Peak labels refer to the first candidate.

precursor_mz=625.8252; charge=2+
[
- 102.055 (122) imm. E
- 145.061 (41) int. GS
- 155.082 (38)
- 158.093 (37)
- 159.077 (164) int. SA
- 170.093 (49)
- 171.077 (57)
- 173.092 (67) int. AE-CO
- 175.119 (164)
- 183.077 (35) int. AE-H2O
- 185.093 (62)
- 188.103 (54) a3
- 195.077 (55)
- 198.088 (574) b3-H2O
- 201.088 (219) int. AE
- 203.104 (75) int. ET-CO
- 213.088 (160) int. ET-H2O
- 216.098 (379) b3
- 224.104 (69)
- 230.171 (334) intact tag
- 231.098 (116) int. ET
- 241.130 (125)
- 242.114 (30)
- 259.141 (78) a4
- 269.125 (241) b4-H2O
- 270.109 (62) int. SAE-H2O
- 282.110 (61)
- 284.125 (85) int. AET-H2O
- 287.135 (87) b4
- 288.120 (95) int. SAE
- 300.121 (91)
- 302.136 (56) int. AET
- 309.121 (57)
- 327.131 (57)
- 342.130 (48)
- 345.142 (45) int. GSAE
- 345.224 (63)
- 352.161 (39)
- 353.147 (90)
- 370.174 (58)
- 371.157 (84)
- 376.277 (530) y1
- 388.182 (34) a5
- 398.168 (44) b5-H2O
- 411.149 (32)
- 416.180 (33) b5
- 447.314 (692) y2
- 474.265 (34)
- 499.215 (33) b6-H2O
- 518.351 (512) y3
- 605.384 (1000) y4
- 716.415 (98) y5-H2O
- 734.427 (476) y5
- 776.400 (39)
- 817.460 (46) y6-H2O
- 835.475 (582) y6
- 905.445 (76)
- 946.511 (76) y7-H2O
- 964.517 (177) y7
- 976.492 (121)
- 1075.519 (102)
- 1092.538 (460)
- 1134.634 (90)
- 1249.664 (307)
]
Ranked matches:
1. AGSAETESAAK(tmt) [0.99]
Mods: a TMT 6/10/11-plex tag on K11
Theoretical neutral mass: 1249.6353 Da
Precursor mass error: +0.4 ppm
Bond coverage: 8 of 10
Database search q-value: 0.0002
From protein: Neuromodulin (Gap43, P06837)
Residues: 126-136
Species: Mus musculus
Observed mass: 1249.636 Da
Stretches of unproven order: A1-S3

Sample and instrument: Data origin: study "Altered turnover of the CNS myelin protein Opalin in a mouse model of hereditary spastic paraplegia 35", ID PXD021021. The origin of the sample is Mus musculus. Sample conditions: material: brain myelin; mixed conditions: wild type and FA2H knockout at 6, 13 and 17 months. Peptides were generated by digestion with trypsin. Note that the instrument was LTQ Orbitrap Velos. Note that fragments of known charge are reported as if singly charged.